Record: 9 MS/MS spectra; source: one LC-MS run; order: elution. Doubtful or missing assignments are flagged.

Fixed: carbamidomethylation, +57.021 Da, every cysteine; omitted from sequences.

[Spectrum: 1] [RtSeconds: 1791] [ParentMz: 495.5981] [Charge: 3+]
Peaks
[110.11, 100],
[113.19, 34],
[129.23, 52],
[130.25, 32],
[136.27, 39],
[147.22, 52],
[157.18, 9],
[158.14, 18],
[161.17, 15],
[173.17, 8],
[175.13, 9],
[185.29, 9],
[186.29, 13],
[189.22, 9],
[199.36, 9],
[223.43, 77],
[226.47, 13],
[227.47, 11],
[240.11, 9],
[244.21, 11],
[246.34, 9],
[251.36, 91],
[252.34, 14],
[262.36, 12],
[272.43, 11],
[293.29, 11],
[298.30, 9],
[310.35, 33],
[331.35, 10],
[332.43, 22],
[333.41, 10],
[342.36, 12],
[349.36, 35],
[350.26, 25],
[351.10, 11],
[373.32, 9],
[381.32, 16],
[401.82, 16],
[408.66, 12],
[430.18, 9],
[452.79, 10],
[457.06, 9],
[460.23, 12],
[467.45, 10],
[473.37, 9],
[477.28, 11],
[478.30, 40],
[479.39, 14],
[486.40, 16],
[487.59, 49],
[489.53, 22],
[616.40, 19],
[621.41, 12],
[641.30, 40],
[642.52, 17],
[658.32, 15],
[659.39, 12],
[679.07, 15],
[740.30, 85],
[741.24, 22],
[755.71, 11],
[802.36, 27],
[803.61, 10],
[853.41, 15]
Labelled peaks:
- 158.14: y_1-NH3
- 175.13: y_1
- 408.66: y_7++
- 487.59: y_4
- 489.53: precursor-H2O+++
- 616.40: y_5
Top candidate: KPETPDSLESKPR selected as M+1
Probability: 0.35
Competing matches: none found

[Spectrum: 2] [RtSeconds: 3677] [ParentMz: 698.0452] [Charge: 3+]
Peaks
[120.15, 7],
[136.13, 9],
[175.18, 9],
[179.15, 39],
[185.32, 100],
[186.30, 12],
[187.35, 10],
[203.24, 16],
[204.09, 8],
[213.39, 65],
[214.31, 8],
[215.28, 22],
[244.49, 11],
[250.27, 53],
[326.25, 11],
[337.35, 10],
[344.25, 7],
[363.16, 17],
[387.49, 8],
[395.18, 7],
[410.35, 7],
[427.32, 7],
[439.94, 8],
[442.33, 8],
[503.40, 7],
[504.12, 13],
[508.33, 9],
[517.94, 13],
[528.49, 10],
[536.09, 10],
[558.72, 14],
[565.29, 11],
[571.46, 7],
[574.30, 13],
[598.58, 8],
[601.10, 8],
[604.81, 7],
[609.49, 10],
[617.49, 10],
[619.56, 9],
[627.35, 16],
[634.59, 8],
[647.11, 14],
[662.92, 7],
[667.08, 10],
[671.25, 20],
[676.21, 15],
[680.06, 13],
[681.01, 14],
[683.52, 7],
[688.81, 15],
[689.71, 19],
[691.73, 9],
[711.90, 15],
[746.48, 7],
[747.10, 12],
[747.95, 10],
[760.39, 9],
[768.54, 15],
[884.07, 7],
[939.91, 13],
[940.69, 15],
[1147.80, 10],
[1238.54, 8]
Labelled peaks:
- 175.18: y_1
- 185.32: a_2
- 213.39: b_2
- 244.49: y_4++
- 326.25: b_3
- 427.32: b_4
- 558.72: y_5
- 571.46: a_6
- 619.56: y_11++
- 627.35: y_18+++
- 676.21: y_12++
- 747.10: y_14++
Top candidate: IVITGDAALDHDQALAQAIR selected as M+1
Probability: 0.50
Competing matches: IVITGDAALDHDQ[Deamidated]ALAQAIR, 0.35

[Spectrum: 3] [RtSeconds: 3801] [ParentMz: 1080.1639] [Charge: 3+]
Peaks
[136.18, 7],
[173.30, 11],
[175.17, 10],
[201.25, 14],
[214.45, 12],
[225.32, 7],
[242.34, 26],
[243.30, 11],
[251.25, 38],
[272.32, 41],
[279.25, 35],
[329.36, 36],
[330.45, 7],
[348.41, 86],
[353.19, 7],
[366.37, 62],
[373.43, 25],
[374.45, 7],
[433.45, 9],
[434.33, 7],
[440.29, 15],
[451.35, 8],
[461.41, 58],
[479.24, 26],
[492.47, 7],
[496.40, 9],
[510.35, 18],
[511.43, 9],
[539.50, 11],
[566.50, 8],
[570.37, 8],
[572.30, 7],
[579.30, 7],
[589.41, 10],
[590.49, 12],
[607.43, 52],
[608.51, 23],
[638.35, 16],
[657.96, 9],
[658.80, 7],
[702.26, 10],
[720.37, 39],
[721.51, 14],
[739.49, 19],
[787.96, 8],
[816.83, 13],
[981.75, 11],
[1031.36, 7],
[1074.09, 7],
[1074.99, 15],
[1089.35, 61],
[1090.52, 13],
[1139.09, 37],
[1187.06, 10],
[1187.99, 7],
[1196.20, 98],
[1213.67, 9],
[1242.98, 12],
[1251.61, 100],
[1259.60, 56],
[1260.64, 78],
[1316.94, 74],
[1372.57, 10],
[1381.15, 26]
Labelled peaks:
- 136.18: imm. Y
- 175.17: y_1
- 251.25: a_2
- 272.32: y_2
- 279.25: b_2
- 366.37: b_3
- 373.43: y_3
- 374.45: y_3 M+1
- 451.35: a_4
- 461.41: b_4-H2O
- 479.24: b_4
- 492.47: y_4-H2O
- 510.35: y_4
- 579.30: a_5
- 589.41: b_5-H2O
- 590.49: b_5-NH3
- 607.43: b_5
- 608.51: b_5 M+1
- 638.35: y_5
- 657.96: y_11++
- 720.37: b_6
- 721.51: b_6 M+1
- 739.49: y_6
- 787.96: y_13++
- 816.83: y_14++
- 1074.09: precursor-H2O+++
- 1089.35: y_19++
- 1213.67: y_10
- 1259.60: y_22++
Top candidate: DYSLQIQNVDVTDDGPYTCSVQTQHTPR selected as M+1
Probability: 0.40
Competing matches: DYSLQIQNVDVTDDGPYTCSVQ[Deamidated]TQHTPR, 0.25; DYSLQIQN[Deamidated]VDVTDDGPYTCSVQTQHTPR, 0.05

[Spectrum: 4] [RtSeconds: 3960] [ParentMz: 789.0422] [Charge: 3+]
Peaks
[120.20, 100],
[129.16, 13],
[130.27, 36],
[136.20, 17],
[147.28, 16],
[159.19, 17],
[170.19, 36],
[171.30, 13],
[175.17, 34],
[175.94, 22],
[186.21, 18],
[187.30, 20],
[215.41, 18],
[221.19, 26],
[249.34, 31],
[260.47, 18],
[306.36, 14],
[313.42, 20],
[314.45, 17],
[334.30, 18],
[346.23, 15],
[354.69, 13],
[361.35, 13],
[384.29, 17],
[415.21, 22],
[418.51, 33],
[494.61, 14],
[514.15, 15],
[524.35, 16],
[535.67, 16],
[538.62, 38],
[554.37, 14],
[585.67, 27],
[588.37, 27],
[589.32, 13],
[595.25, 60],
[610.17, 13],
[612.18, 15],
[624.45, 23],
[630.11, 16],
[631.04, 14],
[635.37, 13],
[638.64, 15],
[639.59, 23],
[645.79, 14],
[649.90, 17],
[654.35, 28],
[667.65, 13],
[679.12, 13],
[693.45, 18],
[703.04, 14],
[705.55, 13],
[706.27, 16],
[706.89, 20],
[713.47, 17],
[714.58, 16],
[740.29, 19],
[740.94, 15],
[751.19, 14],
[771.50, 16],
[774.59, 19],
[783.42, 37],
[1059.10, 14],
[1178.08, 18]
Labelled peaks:
- 120.20: imm. F
- 129.16: y_1-H2O
- 147.28: y_1
- 159.19: imm. W
- 221.19: a_2
- 249.34: b_2
- 260.47: y_2
- 346.23: b_3-H2O
- 361.35: y_3
- 538.62: b_9++
- 588.37: y_5
- 589.32: y_5 M+1
- 595.25: b_10++
- 638.64: b_11++
- 645.79: y_10++
- 771.50: y_12++
- 774.59: y_6
Top candidate: FTDDDKTDHLSWEWNLTIK selected as M+1
Probability: 0.45
Competing matches: none found

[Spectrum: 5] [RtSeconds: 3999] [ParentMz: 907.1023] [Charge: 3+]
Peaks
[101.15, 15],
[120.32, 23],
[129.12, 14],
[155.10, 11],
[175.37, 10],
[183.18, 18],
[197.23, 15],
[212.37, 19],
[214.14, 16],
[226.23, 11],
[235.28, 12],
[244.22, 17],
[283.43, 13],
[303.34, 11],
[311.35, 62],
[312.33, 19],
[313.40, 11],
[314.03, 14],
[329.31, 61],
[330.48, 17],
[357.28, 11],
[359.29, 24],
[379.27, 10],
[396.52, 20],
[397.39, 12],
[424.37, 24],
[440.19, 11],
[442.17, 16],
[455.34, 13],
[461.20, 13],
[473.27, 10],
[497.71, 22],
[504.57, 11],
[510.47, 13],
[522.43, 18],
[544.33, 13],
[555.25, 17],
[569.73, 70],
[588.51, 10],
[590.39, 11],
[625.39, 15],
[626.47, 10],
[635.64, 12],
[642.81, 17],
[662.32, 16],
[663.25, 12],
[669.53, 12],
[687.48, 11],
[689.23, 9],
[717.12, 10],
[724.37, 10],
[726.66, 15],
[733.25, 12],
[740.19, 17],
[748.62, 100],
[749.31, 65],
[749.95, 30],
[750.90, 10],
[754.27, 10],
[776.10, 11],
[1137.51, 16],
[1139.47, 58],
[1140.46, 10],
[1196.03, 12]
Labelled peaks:
- 183.18: b_2-H2O
- 214.14: y_2-H2O
- 303.34: y_3
- 311.35: b_3-H2O
- 329.31: b_3
- 440.19: y_4
- 442.17: b_4
- 569.73: y_11++
- 625.39: y_6
- 642.81: y_12++
- 724.37: y_7
- 748.62: y_14++
- 1137.51: y_11
- 1139.47: y_20++
- 1196.03: y_21++
Top candidate: EAQIFDYNEIPNFPQSTVQGHAGR selected as M+1
Probability: 0.40
Competing matches: EAQIFDYNEIPN[Deamidated]FPQSTVQGHAGR, 0.25; EAQIFDYN[Deamidated]EIPNFPQSTVQGHAGR, 0.20

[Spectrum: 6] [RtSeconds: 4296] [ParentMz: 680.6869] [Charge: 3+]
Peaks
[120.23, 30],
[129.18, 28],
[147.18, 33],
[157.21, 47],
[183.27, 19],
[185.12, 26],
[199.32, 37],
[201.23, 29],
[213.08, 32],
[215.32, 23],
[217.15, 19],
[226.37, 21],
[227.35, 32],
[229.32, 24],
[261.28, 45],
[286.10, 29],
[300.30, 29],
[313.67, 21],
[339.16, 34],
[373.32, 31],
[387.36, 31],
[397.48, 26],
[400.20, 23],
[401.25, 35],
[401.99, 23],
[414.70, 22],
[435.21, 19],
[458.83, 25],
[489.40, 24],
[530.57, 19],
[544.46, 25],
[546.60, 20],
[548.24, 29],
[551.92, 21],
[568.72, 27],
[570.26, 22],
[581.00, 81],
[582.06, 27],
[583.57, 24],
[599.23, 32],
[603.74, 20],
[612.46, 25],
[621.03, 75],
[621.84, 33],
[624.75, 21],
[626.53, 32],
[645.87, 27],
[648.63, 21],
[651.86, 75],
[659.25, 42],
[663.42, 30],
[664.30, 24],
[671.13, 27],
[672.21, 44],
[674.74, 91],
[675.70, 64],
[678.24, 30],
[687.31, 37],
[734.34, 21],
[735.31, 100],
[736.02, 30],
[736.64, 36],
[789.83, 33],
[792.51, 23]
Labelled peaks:
- 129.18: y_1-H2O
- 147.18: y_1
- 157.21: a_2
- 185.12: b_2
- 261.28: y_2
- 300.30: b_3
- 401.25: b_4
- 489.40: y_4
- 581.00: y_15+++
- 621.03: y_10++
- 674.74: precursor-H2O+++
- 735.31: y_12++
Top candidate: SPDTGLDLPQLLYHVENK selected as M+1
Probability: 0.90
Competing matches: none found

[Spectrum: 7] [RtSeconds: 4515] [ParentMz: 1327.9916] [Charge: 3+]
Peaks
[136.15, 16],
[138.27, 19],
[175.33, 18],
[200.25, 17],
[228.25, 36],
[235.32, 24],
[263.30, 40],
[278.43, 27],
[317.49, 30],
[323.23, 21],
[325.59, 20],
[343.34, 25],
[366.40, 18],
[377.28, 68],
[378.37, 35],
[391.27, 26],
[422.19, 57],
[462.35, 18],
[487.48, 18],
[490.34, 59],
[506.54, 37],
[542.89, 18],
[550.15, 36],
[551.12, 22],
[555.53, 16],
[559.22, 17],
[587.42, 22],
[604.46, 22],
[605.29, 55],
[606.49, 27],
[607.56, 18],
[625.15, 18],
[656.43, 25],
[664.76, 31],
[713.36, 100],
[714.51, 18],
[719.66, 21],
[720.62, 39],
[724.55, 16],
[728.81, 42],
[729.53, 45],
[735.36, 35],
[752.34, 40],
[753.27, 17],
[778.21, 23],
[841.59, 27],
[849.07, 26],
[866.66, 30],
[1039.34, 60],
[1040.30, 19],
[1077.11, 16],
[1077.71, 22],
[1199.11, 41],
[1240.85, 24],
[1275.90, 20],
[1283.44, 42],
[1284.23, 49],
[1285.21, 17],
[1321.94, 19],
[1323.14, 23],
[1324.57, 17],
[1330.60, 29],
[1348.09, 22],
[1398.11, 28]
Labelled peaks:
- 136.15: imm. Y
- 175.33: y_1
- 228.25: y_2-H2O
- 235.32: a_2
- 263.30: b_2
- 317.49: y_3
- 377.28: b_3
- 462.35: a_4
- 487.48: y_5
- 490.34: b_4
- 587.42: b_5-H2O
- 605.29: b_5
- 606.49: b_5 M+1
- 713.36: y_7
- 714.51: y_7 M+1
- 752.34: b_6
- 753.27: b_6 M+1
- 841.59: y_8
- 866.66: b_7
- 1039.34: y_29+++
- 1283.44: y_24++
- 1321.94: precursor-H2O+++
- 1348.09: y_25++
Top candidate: VYNLDFNPPQVQGIDDITGEPLVQQEDDKPEAVAAR selected as M+1
Probability: 0.65
Competing matches: VYNLDFNPPQVQGIDDITGEPLVQ[Deamidated]QEDDKPEAVAAR, 0.10

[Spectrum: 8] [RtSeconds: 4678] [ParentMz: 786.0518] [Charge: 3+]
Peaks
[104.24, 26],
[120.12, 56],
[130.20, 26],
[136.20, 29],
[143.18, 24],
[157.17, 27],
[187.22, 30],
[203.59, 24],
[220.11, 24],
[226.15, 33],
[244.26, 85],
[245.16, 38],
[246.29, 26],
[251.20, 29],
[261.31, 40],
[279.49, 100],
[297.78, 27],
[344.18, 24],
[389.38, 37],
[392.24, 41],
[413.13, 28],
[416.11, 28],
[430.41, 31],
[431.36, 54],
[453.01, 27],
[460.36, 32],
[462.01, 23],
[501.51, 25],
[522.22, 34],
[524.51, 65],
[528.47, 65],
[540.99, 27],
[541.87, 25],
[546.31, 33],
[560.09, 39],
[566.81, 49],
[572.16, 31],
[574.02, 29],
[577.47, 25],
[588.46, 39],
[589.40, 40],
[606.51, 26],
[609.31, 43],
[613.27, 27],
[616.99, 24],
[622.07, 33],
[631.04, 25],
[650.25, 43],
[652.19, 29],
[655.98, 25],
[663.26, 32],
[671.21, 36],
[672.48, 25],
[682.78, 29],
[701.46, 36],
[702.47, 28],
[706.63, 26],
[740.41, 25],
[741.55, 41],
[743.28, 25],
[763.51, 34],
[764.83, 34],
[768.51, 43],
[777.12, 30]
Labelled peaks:
- 120.12: imm. F
- 157.17: b_2 or y_1-H2O
- 244.26: b_3
- 416.11: b_5
- 572.16: b_6
- 589.40: y_11++
- 663.26: y_12++
- 672.48: y_6-NH3
- 701.46: b_7
- 706.63: y_13++
- 763.51: y_14++
Top candidate: GVSGDREENSFSLNSSISSARR selected as M+1
Probability: 0.85
Competing matches: none found

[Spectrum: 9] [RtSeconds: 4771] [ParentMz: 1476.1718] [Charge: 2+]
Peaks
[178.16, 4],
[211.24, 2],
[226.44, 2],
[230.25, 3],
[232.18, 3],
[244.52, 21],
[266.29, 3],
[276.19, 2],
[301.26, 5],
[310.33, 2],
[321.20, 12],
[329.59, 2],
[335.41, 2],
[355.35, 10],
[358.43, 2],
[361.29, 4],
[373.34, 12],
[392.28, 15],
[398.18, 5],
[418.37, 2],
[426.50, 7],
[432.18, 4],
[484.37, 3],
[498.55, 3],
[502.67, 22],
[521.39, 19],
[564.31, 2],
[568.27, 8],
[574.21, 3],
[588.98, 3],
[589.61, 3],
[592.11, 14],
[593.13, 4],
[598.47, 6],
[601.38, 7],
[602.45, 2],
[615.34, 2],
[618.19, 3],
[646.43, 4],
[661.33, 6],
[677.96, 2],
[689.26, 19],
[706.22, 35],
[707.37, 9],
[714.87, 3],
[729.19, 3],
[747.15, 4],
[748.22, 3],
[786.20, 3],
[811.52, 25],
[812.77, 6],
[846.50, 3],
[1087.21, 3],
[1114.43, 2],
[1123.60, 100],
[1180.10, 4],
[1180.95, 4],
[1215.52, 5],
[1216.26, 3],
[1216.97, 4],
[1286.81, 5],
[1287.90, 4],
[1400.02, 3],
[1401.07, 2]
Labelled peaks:
- 244.52: y_2
- 321.20: b_2
- 355.35: y_3-H2O
- 373.34: y_3
- 392.28: b_3
- 484.37: y_4-H2O
- 502.67: y_4
- 521.39: b_4
- 564.31: a_5
- 574.21: b_5-H2O
- 592.11: b_5
- 593.13: b_5 M+1
- 601.38: y_5
- 602.45: y_5 M+1
- 689.26: b_6-NH3
- 706.22: b_6
- 707.37: b_6 M+1
- 811.52: y_7
- 1114.43: b_10-NH3
- 1286.81: y_11
- 1287.90: y_11 M+1
- 1400.02: y_12
- 1401.07: y_12 M+1
Top candidate: CCAEANPPACYGTVLAEFQPLVEEPK selected as M+1
Probability: 0.50
Competing matches: CCAEANPPACYGTVLAEFQ[Deamidated]PLVEEPK, 0.25

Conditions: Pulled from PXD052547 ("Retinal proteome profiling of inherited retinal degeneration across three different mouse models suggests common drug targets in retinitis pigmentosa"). The sample was sourced from Mus musculus. The study profiles the retinal proteome of three inherited retinal degeneration mouse models (rd10, RhoP23H/WT and Rpe65 knockout) against age- and sex-matched wild-type mice to find shared disease pathways and drug targets in retinitis pigmentosa. Cohorts were raised at two institutions and measured in three facilities with data-dependent or data-independent acquisition. The runs here are P23H heterozygous retinas from one data-dependent acquisition cohort. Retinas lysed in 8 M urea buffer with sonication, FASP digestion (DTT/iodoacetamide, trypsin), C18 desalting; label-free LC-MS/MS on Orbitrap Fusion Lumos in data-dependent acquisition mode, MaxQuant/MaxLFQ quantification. Sample conditions: material: retina; genotype: RhoP23H/WT heterozygous; health: retinitis pigmentosa model (autosomal dominant). The peptides come from proteins digested with trypsin. MS/MS on Orbitrap Fusion Lumos, fragmentation by HCD. MS2 resolution: low (0.5 m/z tolerance).